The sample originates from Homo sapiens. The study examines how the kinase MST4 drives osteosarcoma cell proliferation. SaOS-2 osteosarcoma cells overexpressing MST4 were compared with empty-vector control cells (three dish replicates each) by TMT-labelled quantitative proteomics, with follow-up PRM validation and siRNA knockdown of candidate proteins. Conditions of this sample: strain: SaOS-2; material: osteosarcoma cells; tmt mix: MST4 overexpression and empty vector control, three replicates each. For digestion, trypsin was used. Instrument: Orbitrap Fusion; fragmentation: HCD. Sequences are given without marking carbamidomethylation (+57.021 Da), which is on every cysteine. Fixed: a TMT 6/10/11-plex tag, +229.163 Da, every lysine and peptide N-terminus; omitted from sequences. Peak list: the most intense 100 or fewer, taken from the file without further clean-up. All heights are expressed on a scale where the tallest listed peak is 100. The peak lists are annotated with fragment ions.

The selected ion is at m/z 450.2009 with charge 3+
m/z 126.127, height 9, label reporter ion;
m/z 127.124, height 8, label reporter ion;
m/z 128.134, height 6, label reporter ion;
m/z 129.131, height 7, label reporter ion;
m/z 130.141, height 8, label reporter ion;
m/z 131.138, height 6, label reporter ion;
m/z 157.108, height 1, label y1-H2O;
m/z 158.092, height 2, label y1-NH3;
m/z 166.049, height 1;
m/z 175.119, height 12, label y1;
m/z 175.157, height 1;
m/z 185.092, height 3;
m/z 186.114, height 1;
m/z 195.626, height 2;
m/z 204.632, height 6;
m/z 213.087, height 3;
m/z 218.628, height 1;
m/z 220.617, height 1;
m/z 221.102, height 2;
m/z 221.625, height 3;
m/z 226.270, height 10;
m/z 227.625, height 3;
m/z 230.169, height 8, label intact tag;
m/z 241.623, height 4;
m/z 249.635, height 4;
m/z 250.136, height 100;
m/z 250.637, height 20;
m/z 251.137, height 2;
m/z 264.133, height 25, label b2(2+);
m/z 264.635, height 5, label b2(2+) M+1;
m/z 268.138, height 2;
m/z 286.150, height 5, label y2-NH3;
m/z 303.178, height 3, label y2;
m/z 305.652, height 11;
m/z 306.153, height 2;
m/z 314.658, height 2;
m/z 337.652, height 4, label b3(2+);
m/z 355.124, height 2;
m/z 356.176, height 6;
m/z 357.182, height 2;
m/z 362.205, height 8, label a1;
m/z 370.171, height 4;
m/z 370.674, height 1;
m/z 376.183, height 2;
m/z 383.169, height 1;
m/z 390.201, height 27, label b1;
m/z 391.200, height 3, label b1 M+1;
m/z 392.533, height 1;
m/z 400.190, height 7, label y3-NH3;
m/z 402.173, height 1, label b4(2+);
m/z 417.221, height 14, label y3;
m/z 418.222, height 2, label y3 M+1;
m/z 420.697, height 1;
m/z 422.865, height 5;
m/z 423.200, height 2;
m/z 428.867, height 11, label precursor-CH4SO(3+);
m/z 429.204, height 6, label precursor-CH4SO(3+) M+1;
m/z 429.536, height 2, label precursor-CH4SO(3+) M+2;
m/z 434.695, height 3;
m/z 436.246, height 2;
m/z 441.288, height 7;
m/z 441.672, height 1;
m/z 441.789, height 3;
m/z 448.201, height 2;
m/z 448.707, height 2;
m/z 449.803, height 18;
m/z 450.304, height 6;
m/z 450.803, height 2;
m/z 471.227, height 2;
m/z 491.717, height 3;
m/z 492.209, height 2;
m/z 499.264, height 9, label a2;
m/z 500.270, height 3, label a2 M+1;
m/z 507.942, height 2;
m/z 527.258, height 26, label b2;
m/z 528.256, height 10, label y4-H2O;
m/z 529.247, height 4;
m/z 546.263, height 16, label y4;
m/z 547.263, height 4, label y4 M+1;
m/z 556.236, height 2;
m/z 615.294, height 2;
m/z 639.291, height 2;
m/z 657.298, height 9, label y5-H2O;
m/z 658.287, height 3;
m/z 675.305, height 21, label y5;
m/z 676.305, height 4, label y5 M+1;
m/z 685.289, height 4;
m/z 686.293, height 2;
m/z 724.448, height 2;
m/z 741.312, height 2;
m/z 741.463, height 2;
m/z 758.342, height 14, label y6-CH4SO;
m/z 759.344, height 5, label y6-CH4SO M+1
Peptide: CHM(+15.99)EENQR
Est. probability: 99%
Alternatives: -
Mods: oxidation on M3
Chemical formula: C49[13C]4H86N17[15N]O19S2
Matched intensity: 52%
Backbone bonds with an ion: 7 of 7
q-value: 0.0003
Protein: Regulator of microtubule dynamics protein 3 (RMDN3, Q96TC7)
Taxon: Homo sapiens
Neutral mass: 1347.581 Da
Order not fixed by the main ion series: none